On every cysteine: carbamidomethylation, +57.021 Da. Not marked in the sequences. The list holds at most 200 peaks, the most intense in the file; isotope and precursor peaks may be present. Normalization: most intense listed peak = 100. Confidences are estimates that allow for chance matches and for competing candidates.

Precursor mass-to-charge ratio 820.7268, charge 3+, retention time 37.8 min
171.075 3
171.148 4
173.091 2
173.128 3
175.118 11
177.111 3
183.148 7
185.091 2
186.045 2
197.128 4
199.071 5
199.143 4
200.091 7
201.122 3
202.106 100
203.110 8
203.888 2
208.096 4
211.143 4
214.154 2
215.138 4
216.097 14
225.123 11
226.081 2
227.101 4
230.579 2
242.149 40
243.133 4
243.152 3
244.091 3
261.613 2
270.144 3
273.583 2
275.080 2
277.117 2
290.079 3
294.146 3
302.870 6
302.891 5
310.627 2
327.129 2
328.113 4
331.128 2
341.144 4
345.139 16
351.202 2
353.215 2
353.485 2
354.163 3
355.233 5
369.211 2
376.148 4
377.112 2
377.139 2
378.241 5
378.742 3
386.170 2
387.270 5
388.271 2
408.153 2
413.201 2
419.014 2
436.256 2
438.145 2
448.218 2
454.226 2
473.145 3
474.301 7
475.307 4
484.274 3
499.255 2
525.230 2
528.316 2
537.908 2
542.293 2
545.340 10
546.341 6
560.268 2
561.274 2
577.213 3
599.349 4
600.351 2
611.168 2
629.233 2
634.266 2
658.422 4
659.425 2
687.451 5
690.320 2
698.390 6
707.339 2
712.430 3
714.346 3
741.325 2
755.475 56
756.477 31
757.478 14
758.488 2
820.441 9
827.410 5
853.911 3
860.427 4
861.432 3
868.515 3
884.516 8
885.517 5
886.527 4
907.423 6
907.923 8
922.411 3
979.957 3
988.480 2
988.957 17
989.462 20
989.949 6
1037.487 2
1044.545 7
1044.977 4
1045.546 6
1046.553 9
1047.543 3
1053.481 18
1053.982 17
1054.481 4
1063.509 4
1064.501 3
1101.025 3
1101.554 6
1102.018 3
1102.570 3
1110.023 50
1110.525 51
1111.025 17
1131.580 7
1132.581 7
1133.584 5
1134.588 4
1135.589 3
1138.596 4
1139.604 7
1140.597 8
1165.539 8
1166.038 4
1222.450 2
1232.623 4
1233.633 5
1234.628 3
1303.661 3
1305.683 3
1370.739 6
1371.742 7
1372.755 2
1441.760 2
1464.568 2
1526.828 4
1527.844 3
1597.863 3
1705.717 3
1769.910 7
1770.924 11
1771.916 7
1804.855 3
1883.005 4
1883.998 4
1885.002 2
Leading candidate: none found
Observed mass: 2459.159 Da

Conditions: Sampled organism(s): Mus musculus. Conditions of this sample: genotype: wild type; treatment: anti-DBT antibody pull-down. Protein digestion was performed with trypsin. Spectra from Q Exactive, fragmentation method HCD.